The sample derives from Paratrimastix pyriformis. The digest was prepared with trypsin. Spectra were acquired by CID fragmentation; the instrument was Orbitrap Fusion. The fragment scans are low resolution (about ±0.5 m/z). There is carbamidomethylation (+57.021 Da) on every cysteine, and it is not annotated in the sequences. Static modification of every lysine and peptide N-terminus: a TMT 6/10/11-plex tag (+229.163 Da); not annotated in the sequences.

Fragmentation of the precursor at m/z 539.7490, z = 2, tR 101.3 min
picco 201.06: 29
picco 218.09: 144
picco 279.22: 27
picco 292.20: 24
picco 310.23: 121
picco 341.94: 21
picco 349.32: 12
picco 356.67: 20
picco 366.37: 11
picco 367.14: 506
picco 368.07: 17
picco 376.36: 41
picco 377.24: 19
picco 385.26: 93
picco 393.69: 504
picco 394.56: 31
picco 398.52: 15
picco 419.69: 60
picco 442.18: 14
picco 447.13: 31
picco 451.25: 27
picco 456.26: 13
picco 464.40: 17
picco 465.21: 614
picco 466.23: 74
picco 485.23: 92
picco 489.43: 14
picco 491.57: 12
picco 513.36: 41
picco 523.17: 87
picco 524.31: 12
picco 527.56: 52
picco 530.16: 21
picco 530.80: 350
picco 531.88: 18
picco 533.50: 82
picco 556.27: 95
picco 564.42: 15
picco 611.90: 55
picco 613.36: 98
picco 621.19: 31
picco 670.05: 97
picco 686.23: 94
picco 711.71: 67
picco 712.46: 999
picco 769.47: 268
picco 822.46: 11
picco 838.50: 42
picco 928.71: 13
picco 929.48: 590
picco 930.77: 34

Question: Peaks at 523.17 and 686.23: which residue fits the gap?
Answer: With a residue mass of 163.06, tyrosine (Y) matches the gap of 163.06.

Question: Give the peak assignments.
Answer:
- 310.23: y2
- 367.14: y3
- 523.17: y5
- 686.23: y6
- 556.27: b2
- 613.36: b3
- 712.46: b4
- 769.47: b5
- 929.48: b6
- 292.20: y2-18
- 530.80: p-18^2+
- 368.07: y3 isotope
- 524.31: y5 isotope

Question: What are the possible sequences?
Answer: {"YYGVGCM": "very strong, 99%"}

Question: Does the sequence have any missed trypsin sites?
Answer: Missed cleavages: none.

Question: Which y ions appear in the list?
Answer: y2, y3, y5 and y6.

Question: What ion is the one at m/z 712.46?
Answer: What appears at m/z 712.46 is b4, namely the first 4 residues (YYGV), charge 1+.